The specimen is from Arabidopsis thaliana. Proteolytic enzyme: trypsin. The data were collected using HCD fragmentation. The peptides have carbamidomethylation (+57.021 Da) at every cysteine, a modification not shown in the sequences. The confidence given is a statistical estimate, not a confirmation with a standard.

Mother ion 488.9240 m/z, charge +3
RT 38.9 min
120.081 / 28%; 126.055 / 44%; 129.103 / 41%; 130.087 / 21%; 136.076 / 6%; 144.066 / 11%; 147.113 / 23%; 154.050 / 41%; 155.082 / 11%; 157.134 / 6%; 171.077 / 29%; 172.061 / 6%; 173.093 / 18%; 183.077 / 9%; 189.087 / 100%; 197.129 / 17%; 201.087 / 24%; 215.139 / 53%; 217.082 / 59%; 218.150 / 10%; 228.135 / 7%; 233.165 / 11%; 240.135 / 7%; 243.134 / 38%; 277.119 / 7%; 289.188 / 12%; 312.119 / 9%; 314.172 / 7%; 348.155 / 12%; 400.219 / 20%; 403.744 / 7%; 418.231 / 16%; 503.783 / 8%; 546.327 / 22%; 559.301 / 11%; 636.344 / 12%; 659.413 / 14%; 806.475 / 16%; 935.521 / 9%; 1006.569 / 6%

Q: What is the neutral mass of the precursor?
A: Evaluating 3 × (m/z − 1.00728) gives 1463.750 Da.

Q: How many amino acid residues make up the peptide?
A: 13 residues.

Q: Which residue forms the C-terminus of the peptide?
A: Lysine, written K.

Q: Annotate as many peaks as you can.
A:
- y1 +K, 147.113
- y2 +A, 218.150
- y3 +A, 289.188
- y4 +E, 418.231
- y5 +K, 546.327
- y6 +I, 659.413
- y7 +F, 806.475
- y7²⁺, 403.744
- y8 +E, 935.521
- y9²⁺ +A, 503.783
- b2 +SE, 217.082
- y1-H2O, 129.103
- y1-NH3, 130.087
- y4-H2O, 400.219
- y10-H2O²⁺, 559.301
- a2, 189.087
- int EA-CO, 173.093
- int EA-H2O, 183.077
- int EA, 201.087
- int EL-CO, 215.139
- int EL, 243.134
- int EF, 277.119
- int LEA, 314.172
- int AEF, 348.155
- imm(F), 120.081

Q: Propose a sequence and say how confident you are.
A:
- SELEAEFIKEAAK 99%